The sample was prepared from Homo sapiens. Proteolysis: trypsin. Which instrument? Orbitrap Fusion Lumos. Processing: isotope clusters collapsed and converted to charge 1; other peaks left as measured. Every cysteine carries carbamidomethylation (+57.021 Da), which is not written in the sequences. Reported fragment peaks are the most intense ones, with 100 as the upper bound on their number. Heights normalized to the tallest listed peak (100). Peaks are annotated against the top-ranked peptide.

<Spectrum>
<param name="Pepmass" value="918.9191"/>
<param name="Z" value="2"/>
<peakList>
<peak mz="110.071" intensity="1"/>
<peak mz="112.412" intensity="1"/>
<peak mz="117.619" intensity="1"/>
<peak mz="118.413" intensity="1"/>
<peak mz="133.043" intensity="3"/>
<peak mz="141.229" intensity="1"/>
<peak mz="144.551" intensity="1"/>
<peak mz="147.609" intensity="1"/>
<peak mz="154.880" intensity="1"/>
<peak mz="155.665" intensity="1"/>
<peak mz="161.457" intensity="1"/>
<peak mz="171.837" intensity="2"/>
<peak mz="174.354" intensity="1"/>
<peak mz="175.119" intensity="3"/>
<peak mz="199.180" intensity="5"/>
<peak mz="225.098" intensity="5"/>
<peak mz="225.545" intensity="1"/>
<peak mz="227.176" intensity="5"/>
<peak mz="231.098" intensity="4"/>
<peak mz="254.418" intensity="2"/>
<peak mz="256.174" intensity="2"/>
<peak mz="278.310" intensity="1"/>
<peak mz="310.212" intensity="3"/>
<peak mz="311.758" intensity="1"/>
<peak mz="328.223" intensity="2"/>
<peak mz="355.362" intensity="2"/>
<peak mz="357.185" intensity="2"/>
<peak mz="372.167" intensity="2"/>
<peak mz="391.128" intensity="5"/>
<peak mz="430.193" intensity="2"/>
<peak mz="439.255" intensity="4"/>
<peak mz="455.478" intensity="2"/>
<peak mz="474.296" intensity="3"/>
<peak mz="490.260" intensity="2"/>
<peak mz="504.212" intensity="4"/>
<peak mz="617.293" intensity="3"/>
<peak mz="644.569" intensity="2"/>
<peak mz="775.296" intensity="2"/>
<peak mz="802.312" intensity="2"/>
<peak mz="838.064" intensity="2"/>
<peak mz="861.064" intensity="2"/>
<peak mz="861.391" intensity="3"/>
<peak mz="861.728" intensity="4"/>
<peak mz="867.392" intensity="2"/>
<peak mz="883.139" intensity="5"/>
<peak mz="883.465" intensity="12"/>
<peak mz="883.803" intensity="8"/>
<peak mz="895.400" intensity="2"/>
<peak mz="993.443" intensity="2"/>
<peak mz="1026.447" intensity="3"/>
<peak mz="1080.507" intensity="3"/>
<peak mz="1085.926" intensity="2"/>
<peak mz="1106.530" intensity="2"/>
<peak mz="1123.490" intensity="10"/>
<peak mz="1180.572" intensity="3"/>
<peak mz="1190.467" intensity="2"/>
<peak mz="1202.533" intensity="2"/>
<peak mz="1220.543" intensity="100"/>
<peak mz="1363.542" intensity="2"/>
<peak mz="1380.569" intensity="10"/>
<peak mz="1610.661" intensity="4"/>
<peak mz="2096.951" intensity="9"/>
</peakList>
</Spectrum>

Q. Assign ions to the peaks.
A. imm C(cam) (133.043); a2 (199.180); b2 (227.176); int TE (231.098); y2 (256.174); b3-H2O (310.212); b3 (328.223); int TEC (391.128); b4-H2O (439.255); int LTEC (504.212); b5 (617.293); y7 (895.400); y8 (1026.447); y9 (1123.490); y10-H2O (1202.533); y10 (1220.543); y11-NH3 (1363.542); y11 (1380.569); y13 (1610.661)

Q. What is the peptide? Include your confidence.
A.
1) LLTECPPMMDTEYTK[+8.0142] - secure, 99%